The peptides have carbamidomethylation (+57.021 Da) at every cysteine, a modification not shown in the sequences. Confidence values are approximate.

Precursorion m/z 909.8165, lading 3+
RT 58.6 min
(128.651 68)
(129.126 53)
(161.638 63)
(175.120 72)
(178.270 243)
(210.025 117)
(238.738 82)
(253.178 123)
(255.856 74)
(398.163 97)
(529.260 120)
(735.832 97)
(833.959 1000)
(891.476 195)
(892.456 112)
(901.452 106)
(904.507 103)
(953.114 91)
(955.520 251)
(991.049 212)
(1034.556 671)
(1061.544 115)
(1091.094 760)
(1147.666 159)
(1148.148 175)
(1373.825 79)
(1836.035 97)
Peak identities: 833.959 -> y15^2 | 1091.094 -> y20^2 | 1034.556 -> y19^2 | 955.520 -> y17^2 | 991.049 -> y18^2 | 891.476 -> y16^2 | 529.260 -> b6-H2O | 1061.544 -> b11 | 175.120 -> y1
Assignment: GTSSTILSAKDPLPVIASREEVEATR (0.90)
Mods: none
Chemical formula: C116H199N33O42
Cleavages seen: 7 of 25
Observed mass: 2726.428 Da
Residues the ladder does not order: G1-I6, P12-T25

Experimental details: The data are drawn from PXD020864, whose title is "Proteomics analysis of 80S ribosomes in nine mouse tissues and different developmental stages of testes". The origin of the sample is Mus musculus. Sample conditions: material: kidney; time: adult; extract: 80S ribosome (monosome) proteins. Protein cleavage by trypsin. The spectra come from Orbitrap Fusion Lumos, and fragmentation was by HCD.